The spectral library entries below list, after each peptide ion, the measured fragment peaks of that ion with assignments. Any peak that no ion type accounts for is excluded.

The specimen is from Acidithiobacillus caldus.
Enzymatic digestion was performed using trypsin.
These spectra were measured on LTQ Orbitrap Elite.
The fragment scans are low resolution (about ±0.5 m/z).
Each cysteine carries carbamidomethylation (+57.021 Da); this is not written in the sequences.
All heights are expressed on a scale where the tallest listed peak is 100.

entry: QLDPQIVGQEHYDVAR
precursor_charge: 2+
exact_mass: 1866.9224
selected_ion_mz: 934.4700
MZ: [339.19, 345.24, 460.21, 565.31, 623.38, 678.40, 679.37, 695.45, 756.47, 760.50, 777.53, 794.50, 813.99, 925.54, 979.57, 1017.63, 1074.60, 1075.60, 1091.60, 1108.61, 1173.64, 1174.66, 1228.72, 1286.74, 1287.81, 1391.76, 1506.79, 1511.80, 1512.85]
rel: [5, 4, 3, 5, 8, 15, 3, 2, 100, 9, 9, 5, 11, 53, 1, 3, 33, 8, 1, 1, 34, 11, 3, 8, 2, 3, 5, 9, 5]
annotation: ["b3-H2O", "y3", "y4", "b5-NH3", "y5", "b6-NH3", "b6-NH3 isotope", "b6", "y13++", "y6", "b7-NH3", "b7", "y14++", "prec-H2O++", "b9", "y8", "y9", "y9 isotope", "b10-NH3", "b10", "y10", "y10 isotope", "b11-NH3", "y11", "y11 isotope", "b12-NH3", "b13-NH3", "y13", "y13 isotope"]
Estimated probability: 0.99

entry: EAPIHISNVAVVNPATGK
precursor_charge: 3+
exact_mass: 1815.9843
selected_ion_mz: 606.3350
MZ: [294.12, 305.19, 331.28, 393.21, 428.83, 472.28, 473.31, 481.26, 507.79, 516.79, 566.34, 587.36, 672.92, 686.44, 687.44, 756.99, 785.52, 786.55, 809.03, 844.55, 856.57, 943.51, 944.58, 955.65, 1014.60, 1015.72, 1032.66]
rel: [6, 12, 3, 19, 10, 45, 37, 22, 46, 73, 98, 92, 27, 100, 13, 10, 87, 21, 20, 22, 55, 9, 4, 3, 25, 6, 6]
annotation: ["y6++", "y3", "b6++", "b4-H2O or y8++", "y9++", "b9-H2O++", "y5", "b9++", "b10-H2O++ or y15+++", "b10++", "b11++", "y6", "b13++", "y7", "y7 isotope", "b15++", "y8", "y8 isotope", "y16++", "y17++ or b8-H2O", "y9", "b9-H2O", "b9-H2O isotope", "y10", "b10-H2O", "b10-H2O isotope", "b10"]
Estimated probability: 0.99